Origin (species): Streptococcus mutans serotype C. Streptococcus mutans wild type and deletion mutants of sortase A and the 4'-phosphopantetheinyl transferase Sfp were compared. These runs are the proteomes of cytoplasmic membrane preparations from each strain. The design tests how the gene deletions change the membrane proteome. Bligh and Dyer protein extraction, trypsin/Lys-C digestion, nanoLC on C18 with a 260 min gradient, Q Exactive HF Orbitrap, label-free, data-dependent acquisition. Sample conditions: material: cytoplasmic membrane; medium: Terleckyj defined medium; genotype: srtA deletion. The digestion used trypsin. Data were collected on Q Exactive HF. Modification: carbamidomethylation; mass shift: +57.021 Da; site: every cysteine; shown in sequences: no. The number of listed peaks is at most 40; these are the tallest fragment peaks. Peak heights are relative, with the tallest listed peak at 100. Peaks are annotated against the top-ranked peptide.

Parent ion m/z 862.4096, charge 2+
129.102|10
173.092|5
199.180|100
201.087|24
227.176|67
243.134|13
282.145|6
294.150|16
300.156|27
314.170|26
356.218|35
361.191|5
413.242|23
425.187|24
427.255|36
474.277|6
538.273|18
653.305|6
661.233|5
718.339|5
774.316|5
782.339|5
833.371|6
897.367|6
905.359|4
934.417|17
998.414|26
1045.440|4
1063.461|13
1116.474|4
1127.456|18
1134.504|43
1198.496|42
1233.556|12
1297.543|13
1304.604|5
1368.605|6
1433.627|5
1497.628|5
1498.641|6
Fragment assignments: 294.15: y2 +M(ox)K; 425.19: y3 +M; 538.27: y4 +L; 653.31: y5 +D; 782.34: y6 +E; 897.37: y7 +D; 998.41: y8 +T; 1127.46: y9 +E; 1198.50: y10 +A; 1368.61: y12 +AV; 1497.63: y13 +E; 227.18: b2 +LI; 356.22: b3 +E; 427.26: b4 +A; 129.10: y1-18; 361.19: y3-64; 474.28: y4-64; 718.34: y6-64; 833.37: y7-64; 934.42: y8-64; 1063.46: y9-64; 1134.50: y10-64; 1304.60: y12-64; 199.18: a2; 173.09: int. EA-28; 201.09: int. EA; 243.13: int. IE; 282.15: int. EAV-18; 300.16: int. EAV; 314.17: int. IEA; 413.24: int. IEAV; 1498.64: y13 M+1
Proposed peptide: LIEAVAETDEDLMM(ox)K
Estimated probability: 95%
Runners-up: n/a
Elemental formula: C72H122N16O28S2 | Calculated mass: 1722.8056 Da | Precursor error: -0.5 ppm | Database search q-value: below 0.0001 | Neutral mass: 1722.805 Da | Order taken from the database: M14-K15